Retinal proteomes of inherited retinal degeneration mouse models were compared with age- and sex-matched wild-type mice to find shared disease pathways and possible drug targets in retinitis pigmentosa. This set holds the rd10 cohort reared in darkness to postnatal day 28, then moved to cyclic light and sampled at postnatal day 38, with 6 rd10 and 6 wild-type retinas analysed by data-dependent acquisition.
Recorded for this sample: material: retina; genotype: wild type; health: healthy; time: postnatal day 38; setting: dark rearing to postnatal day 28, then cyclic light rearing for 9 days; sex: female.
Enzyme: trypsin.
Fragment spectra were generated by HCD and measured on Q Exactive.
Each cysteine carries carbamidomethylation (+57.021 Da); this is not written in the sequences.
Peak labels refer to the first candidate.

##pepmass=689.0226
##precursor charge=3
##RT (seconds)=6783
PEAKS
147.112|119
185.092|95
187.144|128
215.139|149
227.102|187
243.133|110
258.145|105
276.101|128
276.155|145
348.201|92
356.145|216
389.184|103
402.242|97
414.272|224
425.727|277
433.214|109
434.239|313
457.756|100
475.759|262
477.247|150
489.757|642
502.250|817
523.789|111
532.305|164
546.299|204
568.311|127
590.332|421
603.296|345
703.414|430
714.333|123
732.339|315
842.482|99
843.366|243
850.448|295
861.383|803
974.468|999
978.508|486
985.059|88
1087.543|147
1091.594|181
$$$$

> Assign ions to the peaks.
mz,ion
147.112,y1
276.155,y2
502.250,y4
603.296,y5
732.339,y6
861.383,y7
974.468,y8
1087.543,y9
348.201,b3
477.247,b4
590.332,b5
703.414,b6
850.448,b7
425.727,b7++
978.508,b8
489.757,b8++
1091.594,b9
546.299,b9++
258.145,y2-H2O
714.333,y6-H2O
843.366,y7-H2O
215.139,int. EL-CO
227.102,int. PE
243.133,int. EL
276.101,int. M[Oxidation]Q
356.145,int. PEE
389.184,int. IM[Oxidation]Q

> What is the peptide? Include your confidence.
PLHELIM[Oxidation]QLLEETPEEK - high

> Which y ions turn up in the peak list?
y1, y2, y4, y5, y6, y7, y8 and y9.

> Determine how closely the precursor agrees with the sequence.
The m/z should be 689.0222 in theory, so the error is +0.5 ppm.